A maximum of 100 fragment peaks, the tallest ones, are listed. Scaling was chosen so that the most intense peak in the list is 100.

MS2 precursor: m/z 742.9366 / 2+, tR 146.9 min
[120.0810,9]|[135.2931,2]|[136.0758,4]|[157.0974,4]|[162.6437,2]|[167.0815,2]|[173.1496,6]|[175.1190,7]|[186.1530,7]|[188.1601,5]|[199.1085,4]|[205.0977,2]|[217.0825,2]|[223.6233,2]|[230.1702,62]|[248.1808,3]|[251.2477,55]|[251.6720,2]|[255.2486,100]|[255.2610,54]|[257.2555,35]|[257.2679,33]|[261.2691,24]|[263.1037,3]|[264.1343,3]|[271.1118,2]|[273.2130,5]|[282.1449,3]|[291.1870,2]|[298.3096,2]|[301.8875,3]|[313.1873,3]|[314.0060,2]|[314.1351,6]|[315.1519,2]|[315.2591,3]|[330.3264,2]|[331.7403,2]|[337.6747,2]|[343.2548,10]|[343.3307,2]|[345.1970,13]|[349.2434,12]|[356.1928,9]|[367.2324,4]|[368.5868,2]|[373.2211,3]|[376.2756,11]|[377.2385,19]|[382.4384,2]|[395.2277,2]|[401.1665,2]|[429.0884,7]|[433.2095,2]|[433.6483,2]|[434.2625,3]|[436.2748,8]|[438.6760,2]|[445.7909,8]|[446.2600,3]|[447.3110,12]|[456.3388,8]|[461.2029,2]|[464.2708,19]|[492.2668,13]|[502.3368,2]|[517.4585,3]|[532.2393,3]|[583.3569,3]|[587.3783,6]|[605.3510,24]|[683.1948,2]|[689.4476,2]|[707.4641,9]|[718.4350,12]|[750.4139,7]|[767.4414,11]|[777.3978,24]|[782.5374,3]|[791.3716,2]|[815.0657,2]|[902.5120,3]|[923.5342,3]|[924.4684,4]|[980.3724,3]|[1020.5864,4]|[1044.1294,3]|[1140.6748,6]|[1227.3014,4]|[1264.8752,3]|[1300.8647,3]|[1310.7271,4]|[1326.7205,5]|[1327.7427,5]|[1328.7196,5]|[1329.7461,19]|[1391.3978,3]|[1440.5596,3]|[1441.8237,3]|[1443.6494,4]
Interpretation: (tmt)-DFLIPSPLPTR, 99%
Modified residues: a TMT 6/10/11-plex tag on the N-terminus | Share of listed intensity explained: 23% | Cleavages seen: 7 of 10 | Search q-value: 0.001
Ion assignments:
175.1190: y1
373.2211: y3
583.3569: y5
767.4414: y7
1140.6748: y10
345.1970: b1
492.2668: b2
605.3510: b3
718.4350: b4
902.5120: b6
356.1928: y3-NH3
750.4139: y7-NH3
464.2708: a2
120.0810: immonium F
230.1702: whole tag

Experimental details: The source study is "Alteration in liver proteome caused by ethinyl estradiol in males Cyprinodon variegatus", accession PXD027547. Sample: Cyprinodon variegatus. Sample details: run type: fraction series; material: liver; sex: male; TMT mix: 5 ethinyl estradiol 100 ng/L pools and 5 solvent control (DMSO) pools; time: 7 days exposure. Peptides were produced with trypsin as the protease. Source instrument: LTQ Orbitrap Elite.